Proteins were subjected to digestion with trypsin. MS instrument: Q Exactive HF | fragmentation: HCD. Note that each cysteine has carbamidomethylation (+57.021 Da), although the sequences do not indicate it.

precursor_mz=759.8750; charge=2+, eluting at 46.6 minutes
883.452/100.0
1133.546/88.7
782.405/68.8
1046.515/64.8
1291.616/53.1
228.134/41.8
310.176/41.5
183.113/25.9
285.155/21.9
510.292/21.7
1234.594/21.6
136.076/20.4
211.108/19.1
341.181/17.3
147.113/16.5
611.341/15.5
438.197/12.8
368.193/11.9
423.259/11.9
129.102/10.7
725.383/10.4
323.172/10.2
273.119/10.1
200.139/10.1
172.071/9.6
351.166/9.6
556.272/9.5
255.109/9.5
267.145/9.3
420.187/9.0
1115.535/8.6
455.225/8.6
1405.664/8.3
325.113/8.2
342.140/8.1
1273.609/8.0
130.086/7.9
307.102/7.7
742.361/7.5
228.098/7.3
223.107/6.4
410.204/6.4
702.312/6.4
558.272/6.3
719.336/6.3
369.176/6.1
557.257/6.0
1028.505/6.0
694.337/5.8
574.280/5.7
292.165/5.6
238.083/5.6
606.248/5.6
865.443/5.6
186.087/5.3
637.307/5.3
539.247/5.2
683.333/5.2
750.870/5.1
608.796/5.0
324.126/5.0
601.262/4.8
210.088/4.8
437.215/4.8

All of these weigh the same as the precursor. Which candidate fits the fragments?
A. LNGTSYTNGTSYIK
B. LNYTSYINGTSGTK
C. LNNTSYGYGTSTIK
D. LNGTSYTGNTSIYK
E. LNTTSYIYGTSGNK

D. Matched b and y ions stand at 13 for A, 4 for B, 4 for C, 15 for D and 4 for E.

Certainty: 99%
Annotated peaks:
883.452: y_8
1133.546: y_10
782.405: y_7
1046.515: y_9
1291.616: y_12
228.134: b_2
310.176: y_2
285.155: b_3
510.292: y_4
1234.594: y_11
136.076: Y immonium
211.108: b_2-NH3
147.113: y_1
611.341: y_5
368.193: b_4-H2O
423.259: y_3
129.102: y_1-H2O
725.383: y_6
273.119: internal-NGT
200.139: a_2
172.071: internal-NG
255.109: internal-NGT-H2O
267.145: b_3-H2O
1115.535: y_10-H2O
455.225: b_5-H2O
1405.664: y_13
1273.609: y_12-H2O
130.086: y_1-NH3
558.272: y_10-H2O^2
719.336: b_7-H2O
369.176: b_4-NH3
1028.505: y_9-H2O
292.165: y_2-H2O
865.443: y_8-H2O
637.307: y_12-H2O^2
750.870: prec-H2O^2
608.796: y_11-H2O^2